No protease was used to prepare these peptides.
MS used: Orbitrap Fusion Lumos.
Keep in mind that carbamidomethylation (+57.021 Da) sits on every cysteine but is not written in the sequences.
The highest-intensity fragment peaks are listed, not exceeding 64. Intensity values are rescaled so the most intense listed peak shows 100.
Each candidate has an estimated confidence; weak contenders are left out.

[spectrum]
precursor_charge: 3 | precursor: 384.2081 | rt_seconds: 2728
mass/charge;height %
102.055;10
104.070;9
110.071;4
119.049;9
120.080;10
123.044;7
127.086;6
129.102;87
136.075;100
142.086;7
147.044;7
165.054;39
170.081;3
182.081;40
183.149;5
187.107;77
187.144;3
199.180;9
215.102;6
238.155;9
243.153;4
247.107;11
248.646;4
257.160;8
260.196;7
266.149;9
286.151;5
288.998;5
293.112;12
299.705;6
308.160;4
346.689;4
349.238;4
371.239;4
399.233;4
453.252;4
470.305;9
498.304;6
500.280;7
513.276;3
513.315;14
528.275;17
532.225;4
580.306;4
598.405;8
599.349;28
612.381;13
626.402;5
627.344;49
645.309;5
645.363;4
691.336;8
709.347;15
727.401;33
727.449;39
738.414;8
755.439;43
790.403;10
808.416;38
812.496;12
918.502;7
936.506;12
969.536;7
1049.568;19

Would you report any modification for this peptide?
No reportable modification.

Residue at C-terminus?
Tyrosine, Y.

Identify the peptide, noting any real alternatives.
DVKVERIEY
Confidence: 0.99

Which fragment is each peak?
- 136.08: imm Y
- 187.11: a2
- 182.08: y1
- 808.42: y6
- 727.40: b6
- 528.28: internal ERIE
- 709.35: y5
- 513.32: internal KVER
- 936.51: y7
- 293.11: y2-H2O
- 102.06: imm E
- 790.40: y6-H2O
- 691.34: y5-H2O
- 969.54: b8
- 918.50: y7-H2O
- 498.30: internal VERI
- 215.10: b2
- 580.31: y4
- 399.23: internal ERI